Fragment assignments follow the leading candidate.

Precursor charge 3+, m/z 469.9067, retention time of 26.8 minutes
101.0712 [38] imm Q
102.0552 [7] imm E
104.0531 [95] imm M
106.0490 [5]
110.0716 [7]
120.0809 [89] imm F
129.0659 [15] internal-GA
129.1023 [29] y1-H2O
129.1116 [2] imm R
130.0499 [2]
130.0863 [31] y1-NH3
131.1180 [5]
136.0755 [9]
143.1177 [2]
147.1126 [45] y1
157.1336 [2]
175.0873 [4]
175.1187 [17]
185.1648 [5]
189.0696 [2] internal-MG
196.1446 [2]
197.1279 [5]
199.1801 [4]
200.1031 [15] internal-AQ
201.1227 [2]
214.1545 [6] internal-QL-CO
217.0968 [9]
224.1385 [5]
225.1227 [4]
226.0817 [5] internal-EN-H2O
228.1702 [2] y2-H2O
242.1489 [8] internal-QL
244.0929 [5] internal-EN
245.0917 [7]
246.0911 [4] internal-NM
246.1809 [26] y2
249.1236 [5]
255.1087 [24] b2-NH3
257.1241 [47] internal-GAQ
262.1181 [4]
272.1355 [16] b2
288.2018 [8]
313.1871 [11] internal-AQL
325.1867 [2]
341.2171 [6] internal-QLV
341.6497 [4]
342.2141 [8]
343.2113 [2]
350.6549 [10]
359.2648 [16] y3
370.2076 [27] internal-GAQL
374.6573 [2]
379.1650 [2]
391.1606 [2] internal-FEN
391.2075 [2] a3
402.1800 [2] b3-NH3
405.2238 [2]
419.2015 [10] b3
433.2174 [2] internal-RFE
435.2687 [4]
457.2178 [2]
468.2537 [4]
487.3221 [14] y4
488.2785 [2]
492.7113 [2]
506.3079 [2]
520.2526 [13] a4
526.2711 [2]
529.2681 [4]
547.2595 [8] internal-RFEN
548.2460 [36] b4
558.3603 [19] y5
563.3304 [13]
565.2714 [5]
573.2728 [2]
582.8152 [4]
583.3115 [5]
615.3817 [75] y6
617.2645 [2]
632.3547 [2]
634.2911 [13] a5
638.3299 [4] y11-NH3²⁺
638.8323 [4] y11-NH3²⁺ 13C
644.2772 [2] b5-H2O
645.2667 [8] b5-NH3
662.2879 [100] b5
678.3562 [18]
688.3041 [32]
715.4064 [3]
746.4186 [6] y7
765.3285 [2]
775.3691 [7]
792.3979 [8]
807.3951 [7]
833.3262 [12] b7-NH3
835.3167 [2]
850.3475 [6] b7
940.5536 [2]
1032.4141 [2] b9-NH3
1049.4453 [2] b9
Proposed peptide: DRFENMGAQLVK
Confidence: confident
Also possible: nothing close
Modifications: none
Calculated mass: 1406.6976 Da
Precursor error: +0.5 ppm
Matched intensity: 77%
Bond coverage: 10 of 11
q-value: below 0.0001
Measured neutral mass: 1406.698 Da
Looks chimeric with: FNDGAFLR [z=2] - y1 175.1187, b2 262.1181, y2 288.2018, y3 435.2687, y4 506.3079, y5 563.3304, y6 678.3562, y7 792.3979

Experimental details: Protease used: trypsin. Measured on Q Exactive.